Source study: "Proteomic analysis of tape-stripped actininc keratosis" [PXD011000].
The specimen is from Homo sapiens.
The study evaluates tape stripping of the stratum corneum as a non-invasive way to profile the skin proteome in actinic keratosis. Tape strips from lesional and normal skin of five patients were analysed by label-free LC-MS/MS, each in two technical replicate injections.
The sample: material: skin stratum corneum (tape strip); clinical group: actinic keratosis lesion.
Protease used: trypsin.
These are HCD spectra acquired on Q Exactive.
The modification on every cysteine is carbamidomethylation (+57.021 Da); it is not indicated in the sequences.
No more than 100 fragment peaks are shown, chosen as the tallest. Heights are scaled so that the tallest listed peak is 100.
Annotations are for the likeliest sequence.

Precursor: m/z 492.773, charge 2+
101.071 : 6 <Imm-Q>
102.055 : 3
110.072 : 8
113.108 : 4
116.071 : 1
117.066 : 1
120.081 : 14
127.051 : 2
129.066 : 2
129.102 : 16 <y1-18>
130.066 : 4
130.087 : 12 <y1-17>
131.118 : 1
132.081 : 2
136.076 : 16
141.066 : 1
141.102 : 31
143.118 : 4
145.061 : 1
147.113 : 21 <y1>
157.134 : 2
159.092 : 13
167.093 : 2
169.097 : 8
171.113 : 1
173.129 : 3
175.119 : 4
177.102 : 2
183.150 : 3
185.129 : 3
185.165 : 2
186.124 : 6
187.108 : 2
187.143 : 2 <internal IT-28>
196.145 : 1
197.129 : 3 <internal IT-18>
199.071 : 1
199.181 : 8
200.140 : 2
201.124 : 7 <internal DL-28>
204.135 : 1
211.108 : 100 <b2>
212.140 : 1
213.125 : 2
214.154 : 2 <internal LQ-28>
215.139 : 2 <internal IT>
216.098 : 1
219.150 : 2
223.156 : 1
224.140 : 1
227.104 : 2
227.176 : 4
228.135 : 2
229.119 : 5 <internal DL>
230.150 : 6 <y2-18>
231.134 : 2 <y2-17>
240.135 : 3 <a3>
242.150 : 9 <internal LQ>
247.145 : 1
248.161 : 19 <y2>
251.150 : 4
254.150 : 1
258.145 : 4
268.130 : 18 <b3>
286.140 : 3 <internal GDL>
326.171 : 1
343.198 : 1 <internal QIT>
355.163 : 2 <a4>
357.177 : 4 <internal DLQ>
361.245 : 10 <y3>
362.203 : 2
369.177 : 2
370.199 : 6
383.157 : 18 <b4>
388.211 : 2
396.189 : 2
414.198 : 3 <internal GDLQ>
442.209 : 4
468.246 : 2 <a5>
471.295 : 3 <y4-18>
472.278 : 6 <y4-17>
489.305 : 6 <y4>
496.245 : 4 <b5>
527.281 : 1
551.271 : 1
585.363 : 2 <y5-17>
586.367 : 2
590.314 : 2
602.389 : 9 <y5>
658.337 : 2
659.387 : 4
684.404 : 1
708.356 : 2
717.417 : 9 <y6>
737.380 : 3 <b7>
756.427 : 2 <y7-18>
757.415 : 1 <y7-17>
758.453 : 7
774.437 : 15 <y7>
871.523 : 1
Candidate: IN(-17.03)GDLQITK (moderate, 75%); alternatively other (very low, 25%)
Observed mass: 983.531 Da